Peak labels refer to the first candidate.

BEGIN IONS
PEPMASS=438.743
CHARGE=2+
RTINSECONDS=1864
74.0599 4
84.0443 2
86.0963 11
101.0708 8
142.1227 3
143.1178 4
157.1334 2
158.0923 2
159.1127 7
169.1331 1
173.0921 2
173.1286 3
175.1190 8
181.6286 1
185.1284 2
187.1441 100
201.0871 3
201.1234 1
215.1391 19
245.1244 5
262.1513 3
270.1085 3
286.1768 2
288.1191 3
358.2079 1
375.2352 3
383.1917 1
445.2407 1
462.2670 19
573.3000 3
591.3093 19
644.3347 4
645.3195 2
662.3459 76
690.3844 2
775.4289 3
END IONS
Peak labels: y1 +R = 175.12; y2 +S = 262.15; y3 +L = 375.24; y4 +S = 462.27; y5 +E = 591.31; y6 +A = 662.35; y7 +L = 775.43; b2 +TL = 215.14; b3 +A = 286.18; y1-NH3 = 158.09; y2-NH3 = 245.12; y3-NH3 = 358.21; y4-NH3 = 445.24; y5-H2O = 573.30; y6-H2O = 644.33; y6-NH3 = 645.32; a1 = 74.06; a2 = 187.14; internal LA-CO = 157.13; internal AE-CO = 173.09; internal SL-CO = 173.13; internal LA = 185.13; internal AE = 201.09; internal SL = 201.12; internal AES-H2O = 270.11; internal AES = 288.12; imm E-H2O = 84.04; imm L/I = 86.10
Rank 1: TLAESLSR [near certain]
Mods: none
Matched intensity: 92%
Backbone bonds with an ion: 7 of 7
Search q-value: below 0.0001
Organism: Arabidopsis thaliana
Observed mass: 875.471 Da

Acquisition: In terms of species, the sample is from Arabidopsis thaliana. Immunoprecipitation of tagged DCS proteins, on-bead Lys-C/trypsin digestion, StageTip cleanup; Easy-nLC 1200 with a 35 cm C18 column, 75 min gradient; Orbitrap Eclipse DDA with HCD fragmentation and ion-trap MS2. Sample details: genotype: DCS1 overexpression (YFP tag); treatment: immunoprecipitation bait DCS1 (YFP tag). The digesting enzyme was trypsin. Fragmentation was carried out by HCD.